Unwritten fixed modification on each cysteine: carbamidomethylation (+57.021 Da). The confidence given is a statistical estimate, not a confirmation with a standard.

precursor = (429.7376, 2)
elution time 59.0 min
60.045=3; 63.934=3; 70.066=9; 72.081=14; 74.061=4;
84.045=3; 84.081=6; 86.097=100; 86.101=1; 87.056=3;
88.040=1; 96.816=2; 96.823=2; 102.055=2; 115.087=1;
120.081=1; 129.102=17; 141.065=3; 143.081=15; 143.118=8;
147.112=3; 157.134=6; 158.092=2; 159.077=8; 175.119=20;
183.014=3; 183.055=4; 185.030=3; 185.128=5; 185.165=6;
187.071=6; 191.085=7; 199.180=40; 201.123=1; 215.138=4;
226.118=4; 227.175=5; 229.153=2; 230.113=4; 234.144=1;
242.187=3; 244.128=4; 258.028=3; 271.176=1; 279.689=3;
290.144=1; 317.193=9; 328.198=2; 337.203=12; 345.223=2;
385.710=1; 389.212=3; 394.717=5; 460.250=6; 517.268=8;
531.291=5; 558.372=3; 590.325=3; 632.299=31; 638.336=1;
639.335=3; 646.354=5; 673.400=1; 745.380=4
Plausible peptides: {"LIDQVDR": 0.99}
Mods: none
Monoisotopic mass: 857.4607 Da
Bonds covered: 6 of 6
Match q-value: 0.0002
Residues the ladder does not order: none
Ions assigned: {"86.097": "imm L/I", "199.180": "a2", "632.299": "y5", "175.119": "y1", "72.081": "imm V", "517.268": "y4", "227.175": "b2", "745.380": "y6", "389.212": "y3", "84.045": "imm Q-17", "158.092": "y1-17", "290.144": "y2", "88.040": "imm D"}

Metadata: The sample: organism: Synechococcus; treatment: uninfected. Proteins were subjected to digestion with trypsin. Instrument used: Q Exactive. Fragmentation used: HCD.